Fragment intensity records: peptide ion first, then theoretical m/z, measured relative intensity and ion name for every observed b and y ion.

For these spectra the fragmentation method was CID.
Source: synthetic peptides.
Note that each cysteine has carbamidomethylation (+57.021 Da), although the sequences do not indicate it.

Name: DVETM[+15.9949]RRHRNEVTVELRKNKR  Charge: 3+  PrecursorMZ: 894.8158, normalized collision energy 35
303.214[4] y2
344.145[1] b3
351.230[1] y5^2
407.772[3] y6^2
417.257[2] y3
445.193[2] b4
452.719[2] b7^2
472.293[1] y7^2
521.248[1] b8^2
545.352[5] y4
599.299[6] b9^2
621.886[7] y10^2
656.320[37] b10^2
701.453[3] y5
720.842[7] b11^2
743.428[14] y12^2
748.329[16] b6
770.376[9] b12^2
814.537[32] y6
820.900[12] b13^2
821.479[100] y13^2
870.434[16] b14^2
890.008[3] y14^2
904.431[31] b7
934.955[24] b15^2
943.580[3] y7
968.059[13] y15^2
991.497[3] b16^2
1041.489[7] b8
1042.648[4] y8
1046.110[2] y16^2
1069.548[4] b17^2
1119.627[6] y17^2
1133.595[2] b18^2
1143.696[18] y9
1190.617[9] b19^2
1197.591[9] b9
1234.672[3] y19^2
1242.764[10] y10
1254.664[58] b20^2
1284.207[2] y20^2
1311.633[7] b10
1371.807[5] y11
1485.850[3] y12

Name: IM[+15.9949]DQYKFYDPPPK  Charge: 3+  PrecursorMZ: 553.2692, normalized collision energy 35
171.113[1] y3^2
219.639[1] y4^2
244.166[2] y2
261.127[2] b2
277.153[1] y5^2
341.218[2] y3
376.154[1] b3
398.189[1] b6^2
432.219[1] y7^2
438.271[100] y4
471.723[3] b7^2
496.266[2] y8^2
504.212[3] b4
577.798[1] y9^2
610.768[98] b9^2
641.827[1] y10^2
659.295[1] b10^2
667.276[4] b5
699.340[5] y11^2
707.821[1] b11^2
716.361[1] y6
756.347[1] b12^2
772.858[2] y12^2
795.371[2] b6
863.430[2] y7
942.439[2] b7
991.525[1] y8
1105.502[1] b8
1154.588[1] y9
1220.529[1] b9

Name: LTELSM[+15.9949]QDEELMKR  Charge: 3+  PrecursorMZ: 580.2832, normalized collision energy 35
175.119[1] y1
215.139[6] b2
274.173[1] y4^2
303.214[1] y2
344.182[2] b3
403.215[1] y6^2
434.254[1] y3
457.266[3] b4
544.298[2] b5
547.338[1] y4
598.276[5] y9^2
641.792[25] y10^2
676.381[1] y5
691.333[1] b6
698.334[25] y11^2
762.855[100] y12^2
782.865[1] b13^2
805.424[1] y6
813.379[24] y13^2
819.392[5] b7
934.419[1] b8
1063.461[1] b9
1436.628[1] b12

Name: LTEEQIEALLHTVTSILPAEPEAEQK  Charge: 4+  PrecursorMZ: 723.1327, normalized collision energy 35
215.139[1] b2
238.129[1] y4^2
275.171[2] y2
302.650[1] y5^2
344.182[1] b3
351.177[11] y6^2
404.214[1] y3
451.217[1] y8^2
473.224[1] b4
475.251[4] y4
499.743[100] y9^2
556.285[13] y10^2
601.283[4] b5
604.294[3] y5
612.827[3] y11^2
621.667[2] y17^3
639.340[2] b11^2
656.343[7] y12^2
659.361[5] y18^3
683.041[5] y19^3
689.864[8] b12^2
701.346[68] y6
706.867[53] y13^2
714.367[39] b6
739.398[3] b13^2
756.401[1] y14^2
763.749[5] y21^3
789.922[2] b14^2
806.436[3] y22^3
806.925[3] y15^2
830.389[16] y7
843.409[5] b7
849.450[1] y23^3
875.455[3] y16^2
889.980[81] b16^2
892.464[5] y24^3
901.426[12] y8
914.447[4] b8
931.997[2] y17^2
988.539[5] y18^2
998.479[57] y9
1024.057[1] y19^2
1027.531[4] b9
1030.567[4] b19^2
1088.578[1] y20^2
1111.563[1] y10
1140.615[1] b10
1143.615[1] b21^2
1224.647[1] y11
1243.655[1] b23^2
1277.674[1] b11
1477.790[1] b13
1511.795[1] y14
1778.953[1] b16

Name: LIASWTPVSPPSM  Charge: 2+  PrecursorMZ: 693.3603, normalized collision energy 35
227.175[6] b2
237.090[1] y2
298.213[3] b3
334.143[5] y3
385.245[3] b4
431.196[55] y4
518.228[48] y5
571.324[31] b5
617.296[9] y6
672.372[100] b6
714.349[98] y7
769.424[7] b7
815.397[66] y8
868.493[45] b8
955.525[67] b9
1001.476[4] y9
1052.578[2] b10
1088.508[5] y10
1149.630[2] b11
1159.545[5] y11
1236.662[7] b12
1272.629[2] y12

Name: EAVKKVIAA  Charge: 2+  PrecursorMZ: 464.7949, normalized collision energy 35
161.092[42] y2
201.087[27] b2
251.173[1] y5^2
274.176[12] y3
300.155[6] b3
315.221[12] y6^2
364.755[64] y7^2
373.245[4] y4
400.274[93] y8^2
420.271[100] b8^2
428.250[13] b4
501.340[45] y5
556.345[16] b5
629.434[63] y6
655.414[11] b6
728.503[32] y7
768.498[46] b7
799.540[1] y8
839.535[3] b8

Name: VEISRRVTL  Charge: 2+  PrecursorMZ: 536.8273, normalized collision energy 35
229.118[14] b2
233.150[4] y2
293.171[1] b5^2
322.714[1] y5^2
332.218[1] y3
342.202[1] b3
366.230[26] y6^2
371.222[18] b6^2
422.772[100] y7^2
429.234[1] b4
471.280[28] b8^2
487.293[2] y8^2
488.319[7] y4
585.336[3] b5
644.420[1] y5
731.452[1] y6
741.437[1] b6
840.505[1] b7
844.536[1] y7
941.553[1] b8
973.579[1] y8

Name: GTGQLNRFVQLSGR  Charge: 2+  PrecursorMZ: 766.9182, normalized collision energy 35
232.140[2] y2
319.172[9] y3
344.156[3] b4
364.196[1] b7^2
432.257[17] y4
457.241[3] b5
487.264[3] b9^2
538.802[15] y9^2
551.294[3] b10^2
560.315[19] y5
571.283[5] b6
595.344[10] y10^2
607.836[6] b11^2
651.352[4] b12^2
659.373[31] y11^2
659.383[31] y6
679.862[9] b13^2
687.884[15] y12^2
727.385[100] b7
738.408[37] y13^2
806.452[39] y7
874.453[8] b8
962.553[5] y8
973.521[30] b9
1076.596[3] y9
1101.580[24] b10
1189.680[2] y10
1214.664[23] b11
1301.696[7] b12
1317.739[1] y11
1358.718[19] b13
1374.760[1] y12

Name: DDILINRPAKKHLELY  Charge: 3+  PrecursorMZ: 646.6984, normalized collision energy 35
182.081[1] y1
231.061[3] b2
295.165[5] y2
337.679[1] y5^2
344.145[14] b3
424.208[1] y3
457.229[8] b4
469.259[1] b8^2
501.293[1] y8^2
504.777[1] b9^2
537.292[3] y4
549.819[4] y9^2
568.825[3] b10^2
570.313[50] b5
627.870[3] y10^2
632.872[8] b11^2
674.351[6] y5
684.356[1] b6
684.891[17] y11^2
701.402[1] b12^2
741.433[81] y12^2
757.944[12] b13^2
797.975[100] y13^2
802.446[7] y6
822.465[33] b14^2
840.457[3] b7
854.517[22] y14^2
879.007[29] b15^2
912.031[2] y15^2
930.541[1] y7
937.510[1] b8
1001.578[1] y8
1008.547[1] b9
1098.631[2] y9
1136.642[1] b10
1254.732[1] y10
1264.737[1] b11
1368.775[1] y11

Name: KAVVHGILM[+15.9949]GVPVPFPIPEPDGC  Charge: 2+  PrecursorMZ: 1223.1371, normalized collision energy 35
351.097[1] y3
398.276[2] b4
448.150[36] y4
535.335[4] b5
561.329[1] b11^2
577.192[1] y5
592.357[1] b6
659.389[1] b13^2
674.245[100] y6
705.441[6] b7
787.329[2] y7
818.525[8] b8
884.382[38] y8
886.518[12] b17^2
935.045[1] b18^2
965.560[8] b9
1022.582[4] b10
1024.503[2] y19^2
1031.450[5] y9
1074.037[7] y20^2
1121.650[73] b11
1123.571[34] y21^2
1128.503[73] y10
1134.116[2] b22^2
1159.090[1] y22^2
1227.571[1] y11
1317.771[59] b13
1324.624[50] y12
1414.824[2] b14
1423.693[1] y13
1480.714[5] y14
1561.892[20] b15
1627.750[2] y15
1658.945[1] b16
1740.833[1] y16
1772.029[30] b17
1853.918[1] y17
1869.082[1] b18
1910.939[1] y18
1998.125[3] b19

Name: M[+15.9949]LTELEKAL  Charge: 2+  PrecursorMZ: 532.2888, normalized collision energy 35
203.139[11] y2
230.642[1] y4^2
261.127[31] b2
287.184[1] y5^2
331.234[23] y3
351.705[1] y6^2
362.174[11] b3
402.229[2] y7^2
431.223[15] b7^2
460.277[20] y4
466.742[100] b8^2
491.217[22] b4
573.361[18] y5
604.301[12] b5
702.403[24] y6
733.344[26] b6
803.451[55] y7
861.439[27] b7
916.535[2] y8
932.476[30] b8